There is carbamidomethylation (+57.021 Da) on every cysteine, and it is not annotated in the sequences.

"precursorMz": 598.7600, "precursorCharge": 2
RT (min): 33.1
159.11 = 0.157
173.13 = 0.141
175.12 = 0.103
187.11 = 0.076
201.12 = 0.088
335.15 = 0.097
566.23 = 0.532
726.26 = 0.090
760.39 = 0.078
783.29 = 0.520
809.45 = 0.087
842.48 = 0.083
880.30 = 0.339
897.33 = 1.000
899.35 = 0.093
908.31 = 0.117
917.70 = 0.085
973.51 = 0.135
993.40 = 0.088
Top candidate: VSINGCGSSCR [confident]
Modifications: only the fixed ones | Precursor mass error: -1.6 ppm | Explained intensity: 78% | Protein's organism: Homo sapiens | Order not shown by the fragments: V1-S2, G5-C6, G7-S9
Fragment annotation:
159.11 = 0.157 "a2"
173.13 = 0.141 "int. SI-CO"
175.12 = 0.103 "y1"
187.11 = 0.076 "b2"
201.12 = 0.088 "int. SI"
335.15 = 0.097 "y2"
566.23 = 0.532 "y5"
726.26 = 0.090 "?"
760.39 = 0.078 "?"
783.29 = 0.520 "y7"
809.45 = 0.087 "?"
842.48 = 0.083 "?"
880.30 = 0.339 "y8-NH3"
897.33 = 1.000 "y8"
899.35 = 0.093 "?"
908.31 = 0.117 "?"
917.70 = 0.085 "?"
973.51 = 0.135 "?"
993.40 = 0.088 "?"

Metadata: The origin of the sample is Homo sapiens. Enzymatic digestion was performed using trypsin. These are HCD spectra.